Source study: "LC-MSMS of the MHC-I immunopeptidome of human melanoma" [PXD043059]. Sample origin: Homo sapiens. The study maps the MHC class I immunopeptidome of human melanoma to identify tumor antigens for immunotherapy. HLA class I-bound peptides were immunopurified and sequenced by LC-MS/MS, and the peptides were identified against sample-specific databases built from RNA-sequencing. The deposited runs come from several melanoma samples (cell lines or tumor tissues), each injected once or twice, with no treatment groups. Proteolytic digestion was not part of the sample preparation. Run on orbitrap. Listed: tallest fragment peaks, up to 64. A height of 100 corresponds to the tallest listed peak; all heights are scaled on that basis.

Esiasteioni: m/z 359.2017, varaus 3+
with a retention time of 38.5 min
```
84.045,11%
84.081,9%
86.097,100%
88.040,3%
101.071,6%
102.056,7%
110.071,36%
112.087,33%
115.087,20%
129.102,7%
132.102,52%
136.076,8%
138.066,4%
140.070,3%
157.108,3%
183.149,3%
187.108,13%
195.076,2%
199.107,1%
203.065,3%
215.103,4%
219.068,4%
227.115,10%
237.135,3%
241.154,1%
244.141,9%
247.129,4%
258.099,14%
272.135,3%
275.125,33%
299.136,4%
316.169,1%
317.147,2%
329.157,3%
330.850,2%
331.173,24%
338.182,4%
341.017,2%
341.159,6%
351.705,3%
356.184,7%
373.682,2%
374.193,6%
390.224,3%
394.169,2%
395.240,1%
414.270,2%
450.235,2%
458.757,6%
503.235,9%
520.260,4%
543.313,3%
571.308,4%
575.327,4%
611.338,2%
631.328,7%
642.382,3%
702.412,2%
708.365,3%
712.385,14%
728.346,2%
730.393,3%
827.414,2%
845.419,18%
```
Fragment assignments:
132.102  y1 +L
702.412  y6
351.705  y6²⁺
275.125  b2 +HH
138.066  b2²⁺
374.193  b3 +V
503.235  b4 +E
631.328  b5 +K
316.169  b5²⁺
730.393  b6 +V
845.419  b7 +D
356.184  b3-H2O
712.385  b6-H2O
827.414  b7-H2O
247.129  a2
187.108  internal VD-CO
215.103  internal VD
237.135  internal HV
84.045  immonium E-H2O
84.081  immonium K-NH3
86.097  immonium L/I
88.040  immonium D
102.056  immonium E
110.071  immonium H
Shortlist: {"HHVEKVDVL": "99%"}
Elemental formula: C48H78N14O14; Theoretical neutral mass: 1074.5822 Da; Backbone bonds with an ion: 7 of 8; Source protein: Glutathione hydrolase 7 (GGT7, Q9UJ14); Position in protein: 624-632; Organism: Homo sapiens